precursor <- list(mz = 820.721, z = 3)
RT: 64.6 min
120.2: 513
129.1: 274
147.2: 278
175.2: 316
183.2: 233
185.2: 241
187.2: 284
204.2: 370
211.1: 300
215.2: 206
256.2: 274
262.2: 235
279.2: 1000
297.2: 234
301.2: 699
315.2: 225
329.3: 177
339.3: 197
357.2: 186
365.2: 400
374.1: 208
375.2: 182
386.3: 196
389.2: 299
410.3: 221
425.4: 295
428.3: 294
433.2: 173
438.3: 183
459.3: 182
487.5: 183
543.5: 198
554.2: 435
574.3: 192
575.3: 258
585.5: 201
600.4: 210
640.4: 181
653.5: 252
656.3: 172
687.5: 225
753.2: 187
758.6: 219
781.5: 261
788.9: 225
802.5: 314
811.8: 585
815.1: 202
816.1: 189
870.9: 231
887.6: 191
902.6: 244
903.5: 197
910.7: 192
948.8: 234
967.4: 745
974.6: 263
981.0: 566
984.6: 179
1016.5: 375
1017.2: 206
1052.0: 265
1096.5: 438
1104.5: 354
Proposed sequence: K[+57.0215]ATIESAGSSDFLEGEQVEYSR
Match confidence: uncertain, 40%
Lower-ranked matches: KATIE[+57.0215]SAGSSDFLEGEQVEYSR - outside chance, 25%; anything else - outside chance, 35%
Interpreted peaks (first sequence): 120.2 [F immonium], 129.1 [b2^2+], 175.2 [y1], 262.2 [y2], 554.2 [y4], 600.4 [b5], 687.5 [b6], 781.5 [y6], 887.6 [y16^2+], 902.6 [b9], 967.4 [y8], 1052.0 [y19^2+], 1096.5 [y9], 1104.5 [b11]

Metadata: Proteolysis was carried out with trypsin. The experiment used Orbitrap Fusion Lumos as its mass spectrometer. Fragment tolerance: 0.5 m/z.